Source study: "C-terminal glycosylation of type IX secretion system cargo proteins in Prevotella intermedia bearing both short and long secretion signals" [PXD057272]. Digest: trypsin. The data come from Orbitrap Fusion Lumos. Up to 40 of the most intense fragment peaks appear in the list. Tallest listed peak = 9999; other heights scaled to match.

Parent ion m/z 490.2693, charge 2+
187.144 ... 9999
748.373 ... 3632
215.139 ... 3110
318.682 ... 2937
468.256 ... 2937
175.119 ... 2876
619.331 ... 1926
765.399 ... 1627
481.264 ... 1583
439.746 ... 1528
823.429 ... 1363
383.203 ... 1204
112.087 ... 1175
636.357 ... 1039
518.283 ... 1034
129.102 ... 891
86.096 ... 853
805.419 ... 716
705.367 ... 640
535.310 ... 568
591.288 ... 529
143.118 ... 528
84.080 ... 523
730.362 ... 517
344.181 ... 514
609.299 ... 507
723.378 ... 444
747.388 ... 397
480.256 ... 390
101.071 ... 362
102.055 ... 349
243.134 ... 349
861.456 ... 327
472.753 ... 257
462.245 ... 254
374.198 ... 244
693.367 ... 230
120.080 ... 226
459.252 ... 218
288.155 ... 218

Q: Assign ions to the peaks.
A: 175.119 is y1, 535.310 is y4, 636.357 is y5, 318.682 is y5^2+, 765.399 is y6, 383.203 is y6^2+, 439.746 is y7^2+, 215.139 is b2, 344.181 is b3, 805.419 is b7, 518.283 is y4-NH3, 619.331 is y5-NH3, 747.388 is y6-H2O, 748.373 is y6-NH3, 374.198 is y6-H2O^2+, 861.456 is y7-NH3, 187.144 is a2, 481.264 is prec-H2O^2+, 243.134 is internal-LE, 462.245 is internal-TGFR, 86.096 is Imm-L/I, 102.055 is Imm-E, 112.087 is Imm-R-NH3, 120.080 is Imm-F

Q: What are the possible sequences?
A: TLETGFRR [confident]